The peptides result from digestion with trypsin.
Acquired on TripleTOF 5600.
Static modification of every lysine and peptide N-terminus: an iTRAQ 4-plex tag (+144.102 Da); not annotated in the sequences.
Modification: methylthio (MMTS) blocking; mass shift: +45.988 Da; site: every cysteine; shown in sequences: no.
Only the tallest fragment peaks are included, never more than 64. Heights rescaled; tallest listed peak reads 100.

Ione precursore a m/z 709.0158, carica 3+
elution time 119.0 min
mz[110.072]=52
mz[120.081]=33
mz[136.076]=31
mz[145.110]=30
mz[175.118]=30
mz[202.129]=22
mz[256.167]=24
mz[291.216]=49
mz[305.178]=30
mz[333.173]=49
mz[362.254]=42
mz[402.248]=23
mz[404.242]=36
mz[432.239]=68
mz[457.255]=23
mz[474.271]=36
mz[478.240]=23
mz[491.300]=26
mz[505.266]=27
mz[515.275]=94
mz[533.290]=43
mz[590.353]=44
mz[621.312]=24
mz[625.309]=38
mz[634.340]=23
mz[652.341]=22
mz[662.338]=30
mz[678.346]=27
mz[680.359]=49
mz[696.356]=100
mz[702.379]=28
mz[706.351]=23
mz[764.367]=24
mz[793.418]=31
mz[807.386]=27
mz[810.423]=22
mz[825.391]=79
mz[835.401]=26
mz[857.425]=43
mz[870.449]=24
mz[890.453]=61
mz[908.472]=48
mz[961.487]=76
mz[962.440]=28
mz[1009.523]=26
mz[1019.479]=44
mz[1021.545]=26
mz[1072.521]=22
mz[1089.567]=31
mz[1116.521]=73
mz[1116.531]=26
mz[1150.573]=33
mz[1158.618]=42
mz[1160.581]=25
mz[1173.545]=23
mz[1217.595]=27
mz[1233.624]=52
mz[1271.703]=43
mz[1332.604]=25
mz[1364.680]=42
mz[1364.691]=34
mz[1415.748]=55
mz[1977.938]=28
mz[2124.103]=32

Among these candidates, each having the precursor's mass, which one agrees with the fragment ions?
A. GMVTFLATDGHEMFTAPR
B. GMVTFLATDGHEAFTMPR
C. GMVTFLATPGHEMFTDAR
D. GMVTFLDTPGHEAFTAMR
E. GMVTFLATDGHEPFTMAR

D

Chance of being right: 0.99
Identified fragments:
- Imm-H, 110.072
- Imm-F, 120.081
- intact tag, 145.110
- y1, 175.118
- b1, 202.129
- a2, 305.178
- b2, 333.173
- a3, 404.242
- b3, 432.239
- y4, 478.240
- b4-H2O, 515.275
- b4, 533.290
- y5, 625.309
- b5-H2O, 662.338
- y6-H2O, 678.346
- b5, 680.359
- y6, 696.356
- b12-H2O^2, 706.351
- y7-H2O, 807.386
- y7, 825.391
- b7-H2O, 890.453
- b7, 908.472
- y8, 962.440
- b8, 1009.523
- y9, 1019.479
- y10, 1116.521
- y11, 1217.595
- y12, 1332.604